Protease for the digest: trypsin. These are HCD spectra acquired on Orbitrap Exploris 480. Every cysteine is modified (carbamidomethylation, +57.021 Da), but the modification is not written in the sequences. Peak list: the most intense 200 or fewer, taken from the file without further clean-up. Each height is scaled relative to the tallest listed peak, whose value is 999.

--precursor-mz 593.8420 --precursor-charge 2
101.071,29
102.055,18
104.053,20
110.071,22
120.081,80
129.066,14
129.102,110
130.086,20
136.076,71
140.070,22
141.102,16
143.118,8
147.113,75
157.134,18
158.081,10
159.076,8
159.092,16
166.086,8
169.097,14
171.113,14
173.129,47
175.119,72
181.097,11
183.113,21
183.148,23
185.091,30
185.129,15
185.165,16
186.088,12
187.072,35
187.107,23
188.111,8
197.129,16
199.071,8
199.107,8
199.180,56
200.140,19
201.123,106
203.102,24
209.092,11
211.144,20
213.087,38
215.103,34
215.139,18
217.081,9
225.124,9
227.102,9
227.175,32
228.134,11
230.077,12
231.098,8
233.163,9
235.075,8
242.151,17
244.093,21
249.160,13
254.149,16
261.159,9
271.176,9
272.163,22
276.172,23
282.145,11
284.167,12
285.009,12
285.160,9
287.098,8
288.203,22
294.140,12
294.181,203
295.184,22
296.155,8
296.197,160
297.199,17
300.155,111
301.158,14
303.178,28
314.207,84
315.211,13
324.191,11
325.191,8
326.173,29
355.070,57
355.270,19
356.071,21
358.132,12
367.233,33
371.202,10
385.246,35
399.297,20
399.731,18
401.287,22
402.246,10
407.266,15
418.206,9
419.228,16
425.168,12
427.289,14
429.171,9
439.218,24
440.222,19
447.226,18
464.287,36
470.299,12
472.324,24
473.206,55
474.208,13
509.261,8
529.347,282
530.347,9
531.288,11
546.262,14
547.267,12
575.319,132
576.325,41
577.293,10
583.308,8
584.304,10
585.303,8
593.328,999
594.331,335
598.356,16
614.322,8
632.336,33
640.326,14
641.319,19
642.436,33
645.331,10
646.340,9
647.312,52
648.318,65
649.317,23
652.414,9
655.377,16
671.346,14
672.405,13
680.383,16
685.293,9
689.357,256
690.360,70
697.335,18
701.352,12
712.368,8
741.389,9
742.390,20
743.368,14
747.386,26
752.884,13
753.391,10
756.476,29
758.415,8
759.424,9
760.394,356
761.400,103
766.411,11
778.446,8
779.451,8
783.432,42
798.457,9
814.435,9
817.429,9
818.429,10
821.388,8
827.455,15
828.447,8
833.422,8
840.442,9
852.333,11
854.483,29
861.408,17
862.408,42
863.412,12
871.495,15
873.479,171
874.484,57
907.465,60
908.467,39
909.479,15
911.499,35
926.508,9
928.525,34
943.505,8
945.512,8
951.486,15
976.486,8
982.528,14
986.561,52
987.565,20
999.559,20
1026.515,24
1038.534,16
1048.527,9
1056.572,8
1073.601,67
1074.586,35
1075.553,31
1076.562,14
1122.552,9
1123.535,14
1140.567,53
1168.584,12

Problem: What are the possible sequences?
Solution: {"ISLLAGTENLR": 0.99}

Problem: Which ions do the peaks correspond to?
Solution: 175.119 = y1, 288.203 = y2, 402.246 = y3, 531.288 = y4, 632.336 = y5, 689.357 = y6, 760.394 = y7, 873.479 = y8, 986.561 = y9, 1073.601 = y10, 201.123 = b2, 314.207 = b3, 427.289 = b4, 271.176 = y2-NH3, 614.322 = y5-H2O, 671.346 = y6-H2O, 742.390 = y7-H2O, 743.368 = y7-NH3, 1056.572 = y10-NH3, 183.113 = b2-H2O, 296.197 = b3-H2O, 173.129 = a2, 399.297 = a4, 242.151 = internal-LAG, 385.246 = internal-SLLA, 102.055 = E immonium, 297.199 = b3-H2O iso1, 315.211 = b3 iso1, 690.360 = y6 iso1, 761.400 = y7 iso1, 874.484 = y8 iso1, 987.565 = y9 iso1
Likely also present: KLLDQGQAGDNIGALIR/3 at m/z 594.67, with 355.270 = b3, 401.287 = y3, 470.299 = b4, 472.324 = y4, 529.347 = y5, 598.356 = b5, 655.377 = b6, 756.476 = y7, 783.432 = b7, 871.495 = y8, 911.499 = b9, 928.525 = y9, 999.559 = y10, 1026.515 = b10, 1140.567 = b11